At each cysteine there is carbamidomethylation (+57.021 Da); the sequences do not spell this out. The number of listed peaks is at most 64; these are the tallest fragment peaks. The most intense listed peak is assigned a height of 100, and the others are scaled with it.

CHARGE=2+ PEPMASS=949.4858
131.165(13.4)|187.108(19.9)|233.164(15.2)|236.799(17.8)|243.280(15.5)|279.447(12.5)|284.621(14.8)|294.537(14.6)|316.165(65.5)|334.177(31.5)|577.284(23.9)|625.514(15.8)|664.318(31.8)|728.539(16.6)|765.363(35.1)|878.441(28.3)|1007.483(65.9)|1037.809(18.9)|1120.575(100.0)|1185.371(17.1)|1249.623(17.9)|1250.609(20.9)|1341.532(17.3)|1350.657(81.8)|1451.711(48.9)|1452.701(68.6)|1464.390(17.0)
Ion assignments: 187.108 b2, 316.165 b3-H2O, 334.177 b3, 577.284 y5, 664.318 y6, 765.363 y7, 878.441 y8, 1007.483 y9, 1120.575 y10, 1249.623 y11, 1350.657 y12, 1451.711 y13
Proposed peptide: VSFLTTELELTSTEAEK
Certainty: 0.99
PTMs: none | Calculated mass: 1896.9568 Da | Cleavages seen: 11 of 16 | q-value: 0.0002

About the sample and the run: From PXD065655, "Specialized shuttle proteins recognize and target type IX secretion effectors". Source organism: Flavobacterium johnsoniae. Experimental condition: strain: CJ1827 (streptomycin-resistant derivative of ATCC 17061); material: cell lysate; medium: Casitone Yeast Extract (CYE); extract: anti-GFP co-immunoprecipitation after DSSO cross-linking. The protease here was trypsin. Measured on Q Exactive Plus. Where isotope peaks gave a fragment's charge, it was converted to its singly charged m/z.